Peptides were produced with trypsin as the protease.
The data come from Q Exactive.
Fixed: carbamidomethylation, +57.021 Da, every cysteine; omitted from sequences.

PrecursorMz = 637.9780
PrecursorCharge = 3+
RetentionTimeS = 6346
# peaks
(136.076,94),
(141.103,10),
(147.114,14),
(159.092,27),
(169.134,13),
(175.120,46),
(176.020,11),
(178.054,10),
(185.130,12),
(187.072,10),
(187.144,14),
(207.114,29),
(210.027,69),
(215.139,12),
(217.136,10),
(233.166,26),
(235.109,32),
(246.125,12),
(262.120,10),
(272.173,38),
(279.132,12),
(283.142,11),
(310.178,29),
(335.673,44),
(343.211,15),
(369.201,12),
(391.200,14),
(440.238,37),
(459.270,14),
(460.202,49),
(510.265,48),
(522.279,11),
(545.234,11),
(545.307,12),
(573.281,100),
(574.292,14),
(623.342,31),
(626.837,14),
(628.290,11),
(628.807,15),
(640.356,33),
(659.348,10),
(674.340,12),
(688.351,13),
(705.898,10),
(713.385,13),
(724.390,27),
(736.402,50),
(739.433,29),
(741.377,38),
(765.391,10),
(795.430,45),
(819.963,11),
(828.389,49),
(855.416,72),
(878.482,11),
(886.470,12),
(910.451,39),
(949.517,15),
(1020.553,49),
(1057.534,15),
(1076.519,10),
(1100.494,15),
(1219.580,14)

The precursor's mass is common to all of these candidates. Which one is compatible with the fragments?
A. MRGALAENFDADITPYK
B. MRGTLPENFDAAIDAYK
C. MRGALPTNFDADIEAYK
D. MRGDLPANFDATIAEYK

Option D. Tally of matched b and y ions: 3 for A, 2 for B, 4 for C and 13 for D.

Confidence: near certain
Identified fragments: 573.281 = b5, 136.076 = imm. Y, 855.416 = b8, 460.202 = b4, 510.265 = y4, 795.430 = y7, 335.673 = b6²⁺, 910.451 = y8, 741.377 = b7, 623.342 = y5, 310.178 = y2, 724.390 = y6, 1057.534 = y9, 1100.494 = b10-NH3, 187.144 = int TI-CO, 147.114 = y1, 713.385 = a7, 215.139 = int TI, 185.130 = int IA, 283.142 = int PAN, 262.120 = int NF, 187.072 = int DA